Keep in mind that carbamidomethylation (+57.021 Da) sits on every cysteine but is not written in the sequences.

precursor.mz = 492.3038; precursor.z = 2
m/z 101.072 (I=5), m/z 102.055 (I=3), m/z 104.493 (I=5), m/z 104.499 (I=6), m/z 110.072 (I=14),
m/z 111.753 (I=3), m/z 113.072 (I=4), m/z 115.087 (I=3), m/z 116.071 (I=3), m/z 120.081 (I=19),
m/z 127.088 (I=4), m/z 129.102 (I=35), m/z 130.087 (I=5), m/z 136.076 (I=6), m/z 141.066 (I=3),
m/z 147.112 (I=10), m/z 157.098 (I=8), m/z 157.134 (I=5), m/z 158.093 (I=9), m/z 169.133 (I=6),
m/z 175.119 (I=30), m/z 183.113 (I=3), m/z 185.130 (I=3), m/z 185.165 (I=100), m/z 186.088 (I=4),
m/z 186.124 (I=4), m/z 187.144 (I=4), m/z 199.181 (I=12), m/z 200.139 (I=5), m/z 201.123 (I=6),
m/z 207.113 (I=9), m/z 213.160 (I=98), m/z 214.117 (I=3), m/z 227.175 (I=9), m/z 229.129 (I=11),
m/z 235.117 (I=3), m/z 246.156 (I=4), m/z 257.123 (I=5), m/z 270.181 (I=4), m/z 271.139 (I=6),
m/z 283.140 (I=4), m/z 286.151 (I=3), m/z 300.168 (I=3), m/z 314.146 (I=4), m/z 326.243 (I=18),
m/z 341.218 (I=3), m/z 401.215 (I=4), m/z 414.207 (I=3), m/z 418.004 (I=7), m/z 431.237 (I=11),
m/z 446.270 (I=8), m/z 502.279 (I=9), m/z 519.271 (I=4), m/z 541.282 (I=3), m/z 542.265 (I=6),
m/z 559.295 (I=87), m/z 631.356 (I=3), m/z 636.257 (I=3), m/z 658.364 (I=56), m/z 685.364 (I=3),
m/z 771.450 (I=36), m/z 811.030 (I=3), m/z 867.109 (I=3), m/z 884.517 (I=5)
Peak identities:
internal VG-CO	129.10
internal VG	157.10
y1-NH3+	158.09
y1+	175.12
a2+	185.17
internal GAG	186.09
internal LL-CO	199.18
b2+	213.16
internal LL	227.18
y2-NH3+	229.13
y2+	246.16
internal AGGA	257.12
internal LVG	270.18
y3-NH3+	300.17
b3+	326.24
internal LVGA	341.22
y5-NH3+	414.21
y5+	431.24
y6+	502.28
y7-NH3+	542.27
y7+	559.30
y8+	658.36
y9+	771.45
Candidate: VLLVGAGGAAR (near certain)
Elemental formula: C43H78N14O12
Calculated mass: 982.5924 Da
Error: +0.7 ppm
Share of listed intensity explained: 73%
Protein match: Shikimate dehydrogenase (NADP(+)) (aroE, Q7WF83)
Precursor neutral mass: 982.593 Da
Residues whose order the peaks leave open: V1-L2, G7-A9

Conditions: The sample under study is from Bordetella bronchiseptica. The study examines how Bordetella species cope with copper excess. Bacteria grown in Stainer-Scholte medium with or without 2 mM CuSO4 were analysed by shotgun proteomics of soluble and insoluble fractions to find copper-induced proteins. Experimental condition: material: cells; medium: Stainer-Scholte medium. Digest: trypsin. Note that the instrument was Q Exactive.